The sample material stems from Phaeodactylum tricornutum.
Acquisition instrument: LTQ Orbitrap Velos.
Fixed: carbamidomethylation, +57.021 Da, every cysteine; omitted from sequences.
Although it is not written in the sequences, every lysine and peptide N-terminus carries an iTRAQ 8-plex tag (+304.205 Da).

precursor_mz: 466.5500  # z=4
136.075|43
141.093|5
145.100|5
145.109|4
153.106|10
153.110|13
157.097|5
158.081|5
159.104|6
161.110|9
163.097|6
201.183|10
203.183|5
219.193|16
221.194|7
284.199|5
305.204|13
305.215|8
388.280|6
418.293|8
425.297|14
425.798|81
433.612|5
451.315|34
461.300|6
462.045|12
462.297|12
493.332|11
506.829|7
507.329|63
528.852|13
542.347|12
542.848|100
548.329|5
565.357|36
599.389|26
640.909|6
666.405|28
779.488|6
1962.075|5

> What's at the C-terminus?
K (lysine).

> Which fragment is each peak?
[(136.075, "immonium Y"), (305.215, "tag ion"), (418.293, "b1"), (425.798, "b2++"), (451.315, "y1"), (462.045, "precursor-H2O++++"), (462.297, "precursor-H2O++++ isotope"), (507.329, "b3++"), (542.848, "b4++"), (548.329, "y2-NH3"), (565.357, "y2"), (599.389, "b5++"), (640.909, "b6-H2O++"), (666.405, "y3"), (779.488, "y4")]

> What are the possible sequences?
LKYALTNK, very high

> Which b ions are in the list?
b1, b2, b3, b4 and b5.